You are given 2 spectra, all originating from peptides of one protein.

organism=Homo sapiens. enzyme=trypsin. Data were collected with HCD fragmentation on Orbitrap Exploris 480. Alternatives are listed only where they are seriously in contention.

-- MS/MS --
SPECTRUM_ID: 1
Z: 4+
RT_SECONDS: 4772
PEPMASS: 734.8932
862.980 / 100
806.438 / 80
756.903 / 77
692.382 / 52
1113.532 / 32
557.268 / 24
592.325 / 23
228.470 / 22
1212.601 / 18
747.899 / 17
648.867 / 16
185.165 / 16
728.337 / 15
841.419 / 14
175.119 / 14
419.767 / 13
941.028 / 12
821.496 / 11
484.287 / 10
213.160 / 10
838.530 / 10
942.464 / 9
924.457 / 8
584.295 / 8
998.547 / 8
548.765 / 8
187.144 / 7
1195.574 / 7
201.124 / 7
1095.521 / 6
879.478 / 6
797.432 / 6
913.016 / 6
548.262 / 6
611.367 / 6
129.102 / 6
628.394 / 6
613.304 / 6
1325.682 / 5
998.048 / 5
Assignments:
- y1 +R, 175.12
- y5, 628.39
- y7 +PL, 838.53
- y7++, 419.77
- y8++ +E, 484.29
- y10++ +SE, 592.33
- y11++ +L, 648.87
- y12++ +S, 692.38
- y13++ +E, 756.90
- y14++ +V, 806.44
- y15++ +L, 862.98
- y17++ +GV, 941.03
- y18++ +N, 998.05
- b5, 613.30
- b6 +D, 728.34
- b7 +L, 841.42
- b8 +T, 942.46
- b10 +NG, 1113.53
- b10++, 557.27
- b11 +V, 1212.60
- b12 +L, 1325.68
- y5-NH3, 611.37
- y7-NH3, 821.50
- y13-H2O++, 747.90
- y14-H2O++, 797.43
- b8-H2O, 924.46
- b10-H2O, 1095.52
- b10-H2O++, 548.26
- b11-NH3, 1195.57
- a2, 187.14
- internal VL-CO, 185.17
- internal SL, 201.12
- internal VL, 213.16
- b10-H2O++ isotope, 548.77
- y18++ isotope, 998.55
Hits:
1. TLNHFDLTNGVLVESLSEEPLPSLRR [99%]

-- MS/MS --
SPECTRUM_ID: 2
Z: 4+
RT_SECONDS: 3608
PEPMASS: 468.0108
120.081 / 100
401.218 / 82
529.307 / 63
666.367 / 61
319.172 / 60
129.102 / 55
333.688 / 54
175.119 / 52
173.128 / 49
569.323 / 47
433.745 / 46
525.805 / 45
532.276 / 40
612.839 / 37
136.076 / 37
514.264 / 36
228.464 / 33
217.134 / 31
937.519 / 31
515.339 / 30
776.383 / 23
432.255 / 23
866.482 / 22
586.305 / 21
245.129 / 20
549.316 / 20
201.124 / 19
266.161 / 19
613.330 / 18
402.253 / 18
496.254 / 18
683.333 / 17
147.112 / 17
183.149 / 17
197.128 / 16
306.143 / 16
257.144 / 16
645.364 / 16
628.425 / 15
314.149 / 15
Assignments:
- y1 +R, 175.12
- y3 +PE, 401.22
- y4 +K, 529.31
- y5 +H, 666.37
- y5++, 333.69
- y7 +SL, 866.48
- y7++, 433.75
- y8 +A, 937.52
- y9++ +L, 525.81
- y10++ +S, 569.32
- y11++ +S, 612.84
- b5, 532.28
- b6 +L, 645.36
- b5-H2O, 514.26
- a2, 183.15
- internal SL-CO, 173.13
- internal SL, 201.12
- internal PF-CO, 217.13
- internal PF, 245.13
- internal HK, 266.16
- imm. F, 120.08
Hits:
1. LPFSSLSSLASLHKPER [99%]

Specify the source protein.
E3 ubiquitin-protein ligase RNF169 (RNF169, Q8NCN4).

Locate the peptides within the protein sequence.
LPFSSLSSLASLHKPER (349-365), TLNHFDLTNGVLVESLSEEPLPSLRR (595-620).

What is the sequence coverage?
The sequence coverage is 43 of 708 residues, equal to 6%.